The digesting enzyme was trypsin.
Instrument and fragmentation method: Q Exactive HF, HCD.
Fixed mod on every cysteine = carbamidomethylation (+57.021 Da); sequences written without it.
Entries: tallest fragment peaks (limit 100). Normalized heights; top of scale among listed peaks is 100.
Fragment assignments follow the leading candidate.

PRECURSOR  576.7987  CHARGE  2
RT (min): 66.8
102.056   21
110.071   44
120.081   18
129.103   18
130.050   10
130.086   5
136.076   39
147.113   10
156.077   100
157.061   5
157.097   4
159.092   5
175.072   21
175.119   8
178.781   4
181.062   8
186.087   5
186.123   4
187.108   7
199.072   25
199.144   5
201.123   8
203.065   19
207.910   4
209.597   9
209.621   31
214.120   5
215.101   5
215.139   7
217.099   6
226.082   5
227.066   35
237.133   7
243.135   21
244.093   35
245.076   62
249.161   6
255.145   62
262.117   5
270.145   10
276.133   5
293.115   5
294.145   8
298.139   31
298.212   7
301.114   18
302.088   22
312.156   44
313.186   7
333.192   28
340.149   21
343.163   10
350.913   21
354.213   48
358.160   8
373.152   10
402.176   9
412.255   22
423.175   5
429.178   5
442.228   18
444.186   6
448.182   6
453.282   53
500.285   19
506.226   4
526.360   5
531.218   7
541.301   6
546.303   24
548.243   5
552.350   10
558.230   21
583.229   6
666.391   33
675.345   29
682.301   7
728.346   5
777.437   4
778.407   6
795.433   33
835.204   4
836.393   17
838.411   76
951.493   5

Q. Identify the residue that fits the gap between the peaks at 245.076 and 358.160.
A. The spacing of 113.084 matches leucine or isoleucine (L/I), whose residue mass is 113.084.

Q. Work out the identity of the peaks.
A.
* 156.077 = y1
* 255.145 = y2
* 354.213 = y3
* 453.282 = y4
* 552.350 = y5
* 666.391 = y6
* 795.433 = y7
* 245.076 = b2
* 358.160 = b3
* 237.133 = y2-H2O
* 778.407 = y7-NH3
* 227.066 = b2-H2O
* 340.149 = b3-H2O
* 682.301 = b6-H2O
* 102.056 = a1
* 298.212 = int. VVV
* 313.186 = int. NVV
* 343.163 = int. ENV
* 412.255 = int. NVVV
* 442.228 = int. ENVV
* 110.071 = H immonium

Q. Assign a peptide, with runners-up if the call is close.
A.
1) EDIENVVVVH: firm

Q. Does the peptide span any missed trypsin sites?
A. No missed cleavages.

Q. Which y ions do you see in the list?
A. y1, y2, y3, y4, y5, y6 and y7.

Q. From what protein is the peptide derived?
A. Phosphatidylinositol 3,4,5-trisphosphate 3-phosphatase and protein-tyrosine-phosphatase PTEN2A (PTEN2A, Q9LT75), residues 253 to 262 (other genes whose proteins hold it: 1).